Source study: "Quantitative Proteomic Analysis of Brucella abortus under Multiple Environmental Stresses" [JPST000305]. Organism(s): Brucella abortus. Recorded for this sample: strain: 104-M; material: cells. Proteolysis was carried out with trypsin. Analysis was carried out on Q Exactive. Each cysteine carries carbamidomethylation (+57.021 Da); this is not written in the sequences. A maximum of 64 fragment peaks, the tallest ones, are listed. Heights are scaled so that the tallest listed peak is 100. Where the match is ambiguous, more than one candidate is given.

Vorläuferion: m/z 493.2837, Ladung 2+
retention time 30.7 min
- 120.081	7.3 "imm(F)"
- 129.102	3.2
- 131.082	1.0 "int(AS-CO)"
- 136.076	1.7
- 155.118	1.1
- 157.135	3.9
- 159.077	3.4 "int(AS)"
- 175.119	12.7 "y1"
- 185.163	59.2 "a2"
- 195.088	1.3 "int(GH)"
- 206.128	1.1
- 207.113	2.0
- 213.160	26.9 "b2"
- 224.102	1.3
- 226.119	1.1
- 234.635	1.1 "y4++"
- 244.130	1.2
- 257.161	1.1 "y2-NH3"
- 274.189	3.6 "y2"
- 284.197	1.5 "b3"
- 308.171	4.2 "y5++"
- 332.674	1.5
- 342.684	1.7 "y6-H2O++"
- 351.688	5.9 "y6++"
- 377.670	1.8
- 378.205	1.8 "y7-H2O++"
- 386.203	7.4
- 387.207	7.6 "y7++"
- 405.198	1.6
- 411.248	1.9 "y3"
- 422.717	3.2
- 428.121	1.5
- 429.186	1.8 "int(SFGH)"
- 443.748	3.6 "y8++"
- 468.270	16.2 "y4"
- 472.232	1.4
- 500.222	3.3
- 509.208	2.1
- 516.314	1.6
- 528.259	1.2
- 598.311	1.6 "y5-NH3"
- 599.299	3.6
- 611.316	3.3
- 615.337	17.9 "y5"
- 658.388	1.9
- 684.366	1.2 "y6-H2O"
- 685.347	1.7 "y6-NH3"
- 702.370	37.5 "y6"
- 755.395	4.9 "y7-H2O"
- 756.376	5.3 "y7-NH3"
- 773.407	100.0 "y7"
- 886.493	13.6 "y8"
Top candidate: VLASFGHVR (prob. 0.99)
Modifications: none
Calculated monoisotopic mass: 984.5505 Da
Error: +2.4 ppm
Intensity explained: 87%
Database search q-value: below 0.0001
Protein match: DNA topoisomerase 1 (topA, Q578A3)
Organism: Brucella abortus
Neutral mass: 984.553 Da
Order not shown by the fragments: none